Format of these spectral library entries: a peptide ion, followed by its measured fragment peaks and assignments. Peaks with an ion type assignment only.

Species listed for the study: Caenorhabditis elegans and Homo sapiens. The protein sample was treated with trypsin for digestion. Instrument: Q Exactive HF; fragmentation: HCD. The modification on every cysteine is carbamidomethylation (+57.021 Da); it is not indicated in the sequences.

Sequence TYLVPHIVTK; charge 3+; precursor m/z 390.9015
    84.08(221) immonium K-NH3
    86.10(999) immonium L/I
    110.07(133) immonium H
    129.10(242) y1-H2O
    130.09(179) y1-NH3
    136.08(372) immonium Y
    147.11(298) y1
    237.12(507) a2
    247.11(47) b2-H2O
    248.16(148) y2
    265.12(40) b2
    290.19(55) y5-H2O++
    299.19(69) y5++
    347.23(38) y3
    347.72(180) y6++
    348.20(137) internal-PHI
    350.22(24) internal-HIV
    397.25(62) y7++
    447.27(55) internal-LVPH
    460.31(51) y4
    535.32(47) y9++
    597.38(46) y5
    694.43(143) y6
Conf.: very strong, 99%

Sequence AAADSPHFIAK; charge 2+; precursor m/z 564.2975
    84.08(439) immonium K-NH3
    86.10(999) immonium L/I
    88.04(66) immonium D
    110.07(392) immonium H
    115.09(625) a2
    120.08(251) immonium F
    129.10(606) y1-H2O
    130.09(483) y1-NH3
    143.08(785) b2
    147.11(596) y1
    186.12(68) a3
    200.14(73) y2-H2O
    201.12(244) y2-NH3
    214.12(91) b3
    218.15(291) y2
    258.11(63) internal-AAD
    356.71(75) y6++
    382.19(92) internal-PHF
    400.23(74) y7++
    478.30(98) y4
    493.26(88) y9++
    615.36(100) y5
    712.42(178) y6
    799.44(105) y7
    914.47(128) y8
    985.52(122) y9
Conf.: very strong, 99%